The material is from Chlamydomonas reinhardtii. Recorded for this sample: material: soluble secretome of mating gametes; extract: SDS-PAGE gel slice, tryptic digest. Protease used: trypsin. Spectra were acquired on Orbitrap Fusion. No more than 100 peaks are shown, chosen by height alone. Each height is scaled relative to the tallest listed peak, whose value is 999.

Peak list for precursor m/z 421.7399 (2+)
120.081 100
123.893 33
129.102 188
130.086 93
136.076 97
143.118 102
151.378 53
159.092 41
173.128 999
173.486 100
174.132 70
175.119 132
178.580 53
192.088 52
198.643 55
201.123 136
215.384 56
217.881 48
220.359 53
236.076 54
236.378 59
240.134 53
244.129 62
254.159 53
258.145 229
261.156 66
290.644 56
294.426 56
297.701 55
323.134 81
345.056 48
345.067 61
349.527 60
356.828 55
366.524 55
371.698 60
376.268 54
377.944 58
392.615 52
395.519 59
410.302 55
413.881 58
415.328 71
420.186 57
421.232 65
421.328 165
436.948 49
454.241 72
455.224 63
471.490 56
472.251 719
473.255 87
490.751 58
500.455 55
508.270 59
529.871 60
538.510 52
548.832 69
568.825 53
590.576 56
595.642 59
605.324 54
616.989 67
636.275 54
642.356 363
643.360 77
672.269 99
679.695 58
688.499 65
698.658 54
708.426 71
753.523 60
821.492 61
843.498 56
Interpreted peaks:
- 261.156: y2
- 472.251: y4
- 642.356: y6
- 201.123: b2
- 258.145: b3
- 129.102: y1-18
- 130.086: y1-17
- 244.129: y2-17
- 454.241: y4-18
- 455.224: y4-17
- 240.134: b3-18
- 173.128: a2
- 174.132: a2 M+1
- 473.255: y4 M+1
- 643.360: y6 M+1
Sequences that fit:
- SLGIPNNK [0.95]
Theoretical neutral mass: 841.4658 Da; Share of listed intensity explained: 47%; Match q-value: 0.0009; Protein's organism: Chlamydomonas reinhardtii; Neutral mass: 841.465 Da